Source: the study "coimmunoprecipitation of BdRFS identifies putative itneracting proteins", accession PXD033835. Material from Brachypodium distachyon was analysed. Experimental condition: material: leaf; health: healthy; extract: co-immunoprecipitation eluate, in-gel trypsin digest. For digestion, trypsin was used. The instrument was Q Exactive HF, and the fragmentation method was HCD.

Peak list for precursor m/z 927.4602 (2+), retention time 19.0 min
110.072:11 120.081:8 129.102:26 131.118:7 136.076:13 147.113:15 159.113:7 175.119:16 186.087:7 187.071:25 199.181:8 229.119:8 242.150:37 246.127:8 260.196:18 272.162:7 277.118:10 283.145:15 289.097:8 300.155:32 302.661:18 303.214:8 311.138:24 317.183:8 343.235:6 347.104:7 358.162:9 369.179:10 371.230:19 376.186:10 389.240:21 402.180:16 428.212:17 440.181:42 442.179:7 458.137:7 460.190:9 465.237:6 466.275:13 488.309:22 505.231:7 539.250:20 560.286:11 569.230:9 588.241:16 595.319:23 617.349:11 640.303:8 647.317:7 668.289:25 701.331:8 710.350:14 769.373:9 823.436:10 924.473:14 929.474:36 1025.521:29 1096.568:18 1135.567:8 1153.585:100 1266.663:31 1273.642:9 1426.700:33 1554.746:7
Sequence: GELQC[+57.0215]IGATTLDEYRK
Match confidence: favoured
Not ruled out: GELQC[+57.0215]IGATTIDEYRK (outside chance)
Leucine and isoleucine cannot be told apart here.
Assigned peaks for the leading candidate: 129.102 y1-H2O+, 136.076 imm. Y, 147.113 y1+, 187.071 b2+, 229.119 internal-LD, 242.150 internal-LQ, 272.162 a3+, 289.097 internal-QC[+57.0215], 300.155 b3+, 303.214 y2+, 358.162 internal-LDE, 402.180 internal-LQC[+57.0215], 428.212 b4+, 466.275 y3+, 588.241 b5+, 595.319 y4+, 701.331 b6+, 710.350 y5+, 769.373 y13-NH3++, 823.436 y6+, 924.473 y7+, 1025.521 y8+, 1096.568 y9+, 1135.567 y10-H2O+, 1153.585 y10+, 1266.663 y11+, 1426.700 y12+, 1554.746 y13+